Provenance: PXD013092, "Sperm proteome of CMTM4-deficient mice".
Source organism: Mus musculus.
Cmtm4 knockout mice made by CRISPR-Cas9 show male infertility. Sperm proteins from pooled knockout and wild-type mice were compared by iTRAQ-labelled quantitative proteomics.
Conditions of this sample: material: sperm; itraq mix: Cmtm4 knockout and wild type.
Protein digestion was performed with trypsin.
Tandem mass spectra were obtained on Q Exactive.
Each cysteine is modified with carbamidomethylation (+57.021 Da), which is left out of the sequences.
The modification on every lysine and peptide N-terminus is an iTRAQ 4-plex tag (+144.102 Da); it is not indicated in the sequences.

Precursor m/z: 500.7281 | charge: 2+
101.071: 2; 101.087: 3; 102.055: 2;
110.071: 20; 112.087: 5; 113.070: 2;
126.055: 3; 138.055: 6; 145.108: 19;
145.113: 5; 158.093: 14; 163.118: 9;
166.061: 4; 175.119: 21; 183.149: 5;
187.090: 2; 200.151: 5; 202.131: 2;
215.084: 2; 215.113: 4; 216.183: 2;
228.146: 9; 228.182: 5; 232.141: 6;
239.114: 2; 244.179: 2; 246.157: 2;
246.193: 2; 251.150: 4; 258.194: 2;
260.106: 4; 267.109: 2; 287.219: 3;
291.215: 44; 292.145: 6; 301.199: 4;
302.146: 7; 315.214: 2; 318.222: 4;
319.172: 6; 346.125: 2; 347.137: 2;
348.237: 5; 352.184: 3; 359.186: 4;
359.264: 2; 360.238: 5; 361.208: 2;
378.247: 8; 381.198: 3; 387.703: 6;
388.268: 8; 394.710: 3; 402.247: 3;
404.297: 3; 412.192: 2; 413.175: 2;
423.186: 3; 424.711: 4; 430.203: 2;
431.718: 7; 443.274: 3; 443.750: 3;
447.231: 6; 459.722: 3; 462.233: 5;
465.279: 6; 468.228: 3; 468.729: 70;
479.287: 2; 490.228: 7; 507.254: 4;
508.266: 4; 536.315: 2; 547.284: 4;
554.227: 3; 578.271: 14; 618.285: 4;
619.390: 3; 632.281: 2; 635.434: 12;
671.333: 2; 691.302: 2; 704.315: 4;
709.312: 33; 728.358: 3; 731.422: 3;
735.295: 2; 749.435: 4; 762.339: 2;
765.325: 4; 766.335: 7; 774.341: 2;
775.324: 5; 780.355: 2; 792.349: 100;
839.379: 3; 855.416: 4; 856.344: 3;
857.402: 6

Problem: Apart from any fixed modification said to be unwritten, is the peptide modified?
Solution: Yes, this peptide has oxidation on M1.

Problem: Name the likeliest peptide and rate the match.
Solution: M[Oxidation]MMQSGR
Confidence: 99%

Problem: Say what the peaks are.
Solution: precursor-CH4SO^2+ 468.729, y6 709.312, y1 175.119, cleaved tag 145.108, y1-NH3 158.093, y5 578.271, b3-CH4SO 490.228, y3-NH3 302.146, b1 292.145, y4 447.231, y3 319.172, y2 232.141, R-NH3 immonium 112.087, b2-CH4SO 359.186, b4-CH4SO 618.285, y2-NH3 215.113, b2 423.186, b3 554.227, y4-NH3 430.203, b6-CH4SO 762.339, Q immonium 101.071, y6-H2O 691.302

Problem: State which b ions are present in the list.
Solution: b1, b2 and b3.

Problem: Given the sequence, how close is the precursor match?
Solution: That is an error of -0.5 ppm, since the calculated m/z is 500.7284.